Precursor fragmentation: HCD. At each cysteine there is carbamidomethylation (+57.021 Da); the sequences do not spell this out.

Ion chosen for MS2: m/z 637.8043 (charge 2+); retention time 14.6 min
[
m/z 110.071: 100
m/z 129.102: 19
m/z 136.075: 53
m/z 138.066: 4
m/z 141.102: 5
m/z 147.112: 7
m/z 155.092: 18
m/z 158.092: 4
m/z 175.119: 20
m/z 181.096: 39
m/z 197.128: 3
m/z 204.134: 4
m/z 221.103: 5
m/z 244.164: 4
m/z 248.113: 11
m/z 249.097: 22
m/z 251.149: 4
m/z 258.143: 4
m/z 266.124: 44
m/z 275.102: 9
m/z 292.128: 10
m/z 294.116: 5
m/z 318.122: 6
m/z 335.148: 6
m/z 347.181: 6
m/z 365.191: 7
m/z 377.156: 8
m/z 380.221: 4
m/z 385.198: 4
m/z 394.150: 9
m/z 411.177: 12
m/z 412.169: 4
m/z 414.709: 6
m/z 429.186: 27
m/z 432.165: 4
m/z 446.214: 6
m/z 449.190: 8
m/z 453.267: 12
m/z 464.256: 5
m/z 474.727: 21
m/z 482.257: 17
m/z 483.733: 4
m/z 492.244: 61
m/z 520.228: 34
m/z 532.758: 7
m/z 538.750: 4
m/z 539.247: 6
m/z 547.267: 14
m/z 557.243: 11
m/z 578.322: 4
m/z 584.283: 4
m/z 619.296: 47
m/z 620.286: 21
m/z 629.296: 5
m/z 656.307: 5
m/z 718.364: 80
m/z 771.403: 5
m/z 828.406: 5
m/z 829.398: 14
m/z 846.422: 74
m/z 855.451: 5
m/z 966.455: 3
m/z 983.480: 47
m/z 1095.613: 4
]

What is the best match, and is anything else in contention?
YQHQVVANCR
Confidence: 99%

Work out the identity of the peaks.
ion	m/z
immonium H	110.071
y6+	718.364
y7+	846.422
y8++	492.244
immonium Y	136.075
y5+	619.296
y8+	983.480
internal QH	266.124
y4+	520.228
b3+	429.186
y1+	175.119
y7-NH3+	829.398
b3-H2O+	411.177
b4+	557.243
b2+	292.128
b2-NH3+	275.102
y3+	449.190
internal HQV	365.191
y2-NH3+	318.122
y2+	335.148
parent-NH3++	629.296
b5+	656.307
y8-NH3++	483.733
y3-NH3+	432.165
y1-NH3+	158.092
y8-NH3+	966.455

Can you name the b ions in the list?
b2, b3, b4 and b5.

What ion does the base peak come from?
Peak at m/z 110.071, assigned immonium H: the immonium ion of histidine.

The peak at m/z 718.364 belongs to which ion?
Ion: y6+. m/z: 718.364. Corresponds to the last 6 residues (VVANCR), charge 1+.